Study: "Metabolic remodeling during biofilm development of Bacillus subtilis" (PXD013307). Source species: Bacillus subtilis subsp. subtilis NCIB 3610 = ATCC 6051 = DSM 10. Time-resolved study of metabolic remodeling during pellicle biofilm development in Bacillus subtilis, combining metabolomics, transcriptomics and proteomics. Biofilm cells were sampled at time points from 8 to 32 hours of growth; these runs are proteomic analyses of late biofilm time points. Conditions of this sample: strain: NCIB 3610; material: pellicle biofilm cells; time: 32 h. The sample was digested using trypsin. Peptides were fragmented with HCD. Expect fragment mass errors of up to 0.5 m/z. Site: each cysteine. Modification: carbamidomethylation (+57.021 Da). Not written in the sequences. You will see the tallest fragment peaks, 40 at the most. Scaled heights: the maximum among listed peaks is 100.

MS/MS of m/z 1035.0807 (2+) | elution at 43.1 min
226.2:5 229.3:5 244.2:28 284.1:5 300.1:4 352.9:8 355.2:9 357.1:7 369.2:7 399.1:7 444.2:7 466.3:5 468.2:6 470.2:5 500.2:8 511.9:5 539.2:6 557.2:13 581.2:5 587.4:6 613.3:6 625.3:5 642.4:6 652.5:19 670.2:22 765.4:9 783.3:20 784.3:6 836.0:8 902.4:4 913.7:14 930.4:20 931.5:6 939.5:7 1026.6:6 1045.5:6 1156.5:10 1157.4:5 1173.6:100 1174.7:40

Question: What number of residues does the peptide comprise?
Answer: The peptide is 19 residues long.

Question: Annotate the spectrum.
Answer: 244.2 = y2 +PK, 444.2 = y4 +AE, 939.5 = y8, 1173.6 = y10 +PH, 587.4 = y10^2, 836.0 = y15^2, 284.1 = b3 +GII, 399.1 = b4 +D, 470.2 = b5 +A, 557.2 = b6 +S, 670.2 = b7 +L, 913.7 = b17^2, 226.2 = y2-H2O, 355.2 = y3-H2O, 1156.5 = y10-NH3, 539.2 = b6-H2O, 652.5 = b7-H2O, 642.4 = a7, 765.4 = b8-H2O or y7-H2O, 783.3 = y7 or b8, 1157.4 = y10-NH3+i, 1174.7 = y10+i

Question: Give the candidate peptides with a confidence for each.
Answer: GIIDASLLIPHRPNQAEPK - 99%

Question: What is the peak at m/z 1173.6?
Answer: For m/z 1173.6, the assignment is y10: the last 10 residues (PHRPNQAEPK), charge 1+.

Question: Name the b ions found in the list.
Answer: b3, b4, b5, b6, b7 and b17.

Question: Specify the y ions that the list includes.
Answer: y2, y4, y8, y10 and y15.